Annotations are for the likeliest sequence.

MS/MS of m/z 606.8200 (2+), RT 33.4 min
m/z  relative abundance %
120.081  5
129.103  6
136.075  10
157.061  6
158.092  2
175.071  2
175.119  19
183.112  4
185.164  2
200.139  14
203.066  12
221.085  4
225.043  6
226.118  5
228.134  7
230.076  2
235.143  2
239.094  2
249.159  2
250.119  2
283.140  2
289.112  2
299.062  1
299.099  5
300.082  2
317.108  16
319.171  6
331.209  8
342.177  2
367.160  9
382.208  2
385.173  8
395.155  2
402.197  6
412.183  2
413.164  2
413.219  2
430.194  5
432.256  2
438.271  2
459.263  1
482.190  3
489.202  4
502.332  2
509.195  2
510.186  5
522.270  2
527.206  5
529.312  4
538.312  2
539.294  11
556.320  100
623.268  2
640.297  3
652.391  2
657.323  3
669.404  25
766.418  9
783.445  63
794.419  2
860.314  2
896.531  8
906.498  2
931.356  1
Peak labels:
* 556.320 = y_5
* 783.445 = y_7
* 669.404 = y_6
* 175.119 = y_1
* 317.108 = b_3
* 200.139 = internal NI-CO
* 203.066 = b_2
* 539.294 = y_5-NH3
* 766.418 = y_7-NH3
* 896.531 = y_8
* 331.209 = y_3
* 228.134 = internal NI
* 402.197 = a_4
* 430.194 = b_4
* 226.118 = internal PQ
* 527.206 = b_5-NH3
* 299.099 = b_3-H2O
* 640.297 = b_6-NH3
* 657.323 = b_6
* 438.271 = internal INLP
* 175.071 = a_2
* 382.208 = internal PQGV
* 283.140 = internal PQG
* 412.183 = b_4-H2O
* 158.092 = y_1-NH3
* 230.076 = internal DN
* 413.164 = b_4-NH3
* 342.177 = internal NIN
* 289.112 = a_3
* 300.082 = b_3-NH3
* 459.263 = y_4
Proposed peptide: SDNINLPQGVR
Certainty: 0.99
Formula: C50H85N17O18 | Calculated mass: 1211.6258 Da | Bonds covered: 8 of 10 | From protein: Neuronal migration protein doublecortin (DCX, O43602) | Position in protein: 92-102 | Protein's organism: Homo sapiens

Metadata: Derived from Homo sapiens. Fragmentation was done with HCD.